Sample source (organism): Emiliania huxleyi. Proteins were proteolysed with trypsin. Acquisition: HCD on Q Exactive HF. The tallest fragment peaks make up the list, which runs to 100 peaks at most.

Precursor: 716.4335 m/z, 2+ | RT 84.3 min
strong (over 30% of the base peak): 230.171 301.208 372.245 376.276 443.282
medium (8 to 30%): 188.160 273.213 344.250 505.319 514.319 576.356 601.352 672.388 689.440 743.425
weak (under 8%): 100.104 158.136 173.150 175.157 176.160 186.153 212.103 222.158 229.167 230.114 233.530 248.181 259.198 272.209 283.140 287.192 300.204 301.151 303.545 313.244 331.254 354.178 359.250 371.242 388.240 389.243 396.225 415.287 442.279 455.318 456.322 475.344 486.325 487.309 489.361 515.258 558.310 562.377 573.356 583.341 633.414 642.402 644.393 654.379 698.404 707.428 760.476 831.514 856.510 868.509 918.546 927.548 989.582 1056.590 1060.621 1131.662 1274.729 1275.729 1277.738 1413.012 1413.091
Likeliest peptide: (+229.16)-AAAASAALAEK(+229.16) - 0.99
Mods: a TMT 6/10/11-plex tag on the N-terminus and a TMT 6/10/11-plex tag on K11
Formula: C57[13C]8H112N14[15N]2O19
Matched intensity: 82%
Bond coverage: 10 of 10
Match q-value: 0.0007
Taxon: Emiliania huxleyi
Order taken from the database: none
Explained peaks: 376.276 is y1 +K(+229.16), 505.319 is y2 +E, 576.356 is y3 +A, 689.440 is y4 +L, 760.476 is y5 +A, 831.514 is y6 +A, 918.546 is y7 +S, 989.582 is y8 +A, 1060.621 is y9 +A, 1131.662 is y10 +A, 301.208 is b1 +(+229.16)-A, 372.245 is b2 +A, 443.282 is b3 +A, 514.319 is b4 +A, 601.352 is b5 +S, 672.388 is b6 +A, 743.425 is b7 +A, 856.510 is b8 +L, 927.548 is b9 +A, 1056.590 is b10 +E, 359.250 is y1-NH3, 487.309 is y2-H2O, 583.341 is b5-H2O, 654.379 is b6-H2O, 273.213 is a1, 344.250 is a2, 415.287 is a3, 486.325 is a4, 573.356 is a5, 644.393 is a6, 707.428 is prec-H2O++, 212.103 is int AAS-H2O, 230.114 is int AAS, 301.151 is int AAAS, 230.171 is cleaved tag